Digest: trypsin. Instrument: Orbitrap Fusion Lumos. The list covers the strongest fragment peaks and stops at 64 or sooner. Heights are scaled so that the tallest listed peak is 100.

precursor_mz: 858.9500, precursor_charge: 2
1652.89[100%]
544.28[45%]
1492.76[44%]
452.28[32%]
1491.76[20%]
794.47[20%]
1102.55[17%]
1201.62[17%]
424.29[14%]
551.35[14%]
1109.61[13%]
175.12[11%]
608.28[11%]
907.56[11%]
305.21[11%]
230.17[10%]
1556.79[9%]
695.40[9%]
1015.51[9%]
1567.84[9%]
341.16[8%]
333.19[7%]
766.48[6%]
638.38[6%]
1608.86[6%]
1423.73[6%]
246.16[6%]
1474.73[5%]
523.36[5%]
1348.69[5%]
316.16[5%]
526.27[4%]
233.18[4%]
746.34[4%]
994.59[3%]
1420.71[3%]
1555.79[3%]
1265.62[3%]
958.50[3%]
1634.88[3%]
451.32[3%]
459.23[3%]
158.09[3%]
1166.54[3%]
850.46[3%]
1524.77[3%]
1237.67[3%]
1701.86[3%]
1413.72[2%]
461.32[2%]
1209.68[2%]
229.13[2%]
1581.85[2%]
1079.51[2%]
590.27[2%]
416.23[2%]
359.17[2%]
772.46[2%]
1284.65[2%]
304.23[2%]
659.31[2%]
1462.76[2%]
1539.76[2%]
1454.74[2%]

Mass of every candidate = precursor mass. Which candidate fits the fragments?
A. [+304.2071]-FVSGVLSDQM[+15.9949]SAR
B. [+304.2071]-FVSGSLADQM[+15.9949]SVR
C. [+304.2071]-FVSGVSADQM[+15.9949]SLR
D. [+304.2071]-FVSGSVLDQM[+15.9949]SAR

A; [+304.2071]-FVSGVLSDQM[+15.9949]SAR.

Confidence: 99%
Ions assigned:
158.09	y1-NH3
175.12	y1
229.13	y2-NH3
246.16	y2
305.21	intact tag
316.16	y3-NH3
333.19	y3
416.23	y4-CH4SO
424.29	a1
452.28	b1
523.36	a2
544.28	y5-CH4SO
551.35	b2
590.27	y5-H2O
608.28	y5
638.38	b3
659.31	y6-CH4SO
695.40	b4
746.34	y7-CH4SO
766.48	a5
794.47	b5
907.56	b6
958.50	y9-CH4SO
994.59	b7
1015.51	y10-CH4SO
1079.51	y10
1102.55	y11-CH4SO
1109.61	b8
1166.54	y11
1201.62	y12-CH4SO
1209.68	a9
1237.67	b9
1265.62	y12
1524.77	b12-H2O